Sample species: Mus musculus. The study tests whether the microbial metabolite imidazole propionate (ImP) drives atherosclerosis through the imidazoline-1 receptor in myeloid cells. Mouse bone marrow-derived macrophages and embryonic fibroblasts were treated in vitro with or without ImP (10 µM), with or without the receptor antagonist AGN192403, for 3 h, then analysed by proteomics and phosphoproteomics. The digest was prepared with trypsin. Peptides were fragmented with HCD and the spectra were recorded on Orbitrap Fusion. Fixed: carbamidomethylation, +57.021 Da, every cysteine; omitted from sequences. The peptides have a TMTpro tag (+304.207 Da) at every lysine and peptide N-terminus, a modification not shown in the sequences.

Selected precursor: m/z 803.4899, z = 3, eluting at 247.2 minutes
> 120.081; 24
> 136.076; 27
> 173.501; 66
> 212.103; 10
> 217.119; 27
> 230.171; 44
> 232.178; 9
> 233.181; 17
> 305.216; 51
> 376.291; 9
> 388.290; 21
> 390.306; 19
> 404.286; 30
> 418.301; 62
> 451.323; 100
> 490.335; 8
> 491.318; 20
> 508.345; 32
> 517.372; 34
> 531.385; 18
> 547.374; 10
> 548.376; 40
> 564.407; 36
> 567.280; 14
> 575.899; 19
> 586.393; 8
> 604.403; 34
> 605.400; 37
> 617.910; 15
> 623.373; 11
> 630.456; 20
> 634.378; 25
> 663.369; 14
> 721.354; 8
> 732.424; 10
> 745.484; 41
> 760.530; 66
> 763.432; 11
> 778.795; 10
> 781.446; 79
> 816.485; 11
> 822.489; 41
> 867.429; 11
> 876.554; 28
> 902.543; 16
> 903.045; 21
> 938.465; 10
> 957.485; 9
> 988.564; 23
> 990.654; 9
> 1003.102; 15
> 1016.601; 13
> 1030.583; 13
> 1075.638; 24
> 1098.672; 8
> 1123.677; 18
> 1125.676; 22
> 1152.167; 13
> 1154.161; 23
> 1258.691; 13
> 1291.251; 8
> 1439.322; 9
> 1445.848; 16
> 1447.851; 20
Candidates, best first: {"VSLPDVDLDLKGPK": "very high"}
Molecular formula: C91[13C]21H189N19[15N]6O31 | Precursor error: -1.2 ppm | Source protein: AHNAK nucleoprotein (Ahnak, E9Q616) | Residues: 1066-1079 | Precursor neutral mass: 2407.448 Da
What each peak is: [(451.323, "y1"), (548.376, "y2"), (605.400, "y3"), (575.899, "y5^2"), (903.045, "y11^2"), (1003.102, "y13^2"), (404.286, "b1"), (491.318, "b2"), (604.403, "b3"), (816.485, "b5"), (1030.583, "b7"), (1258.691, "b9"), (902.543, "b11^2"), (586.393, "b3-H2O"), (376.291, "a1"), (305.216, "whole tag")]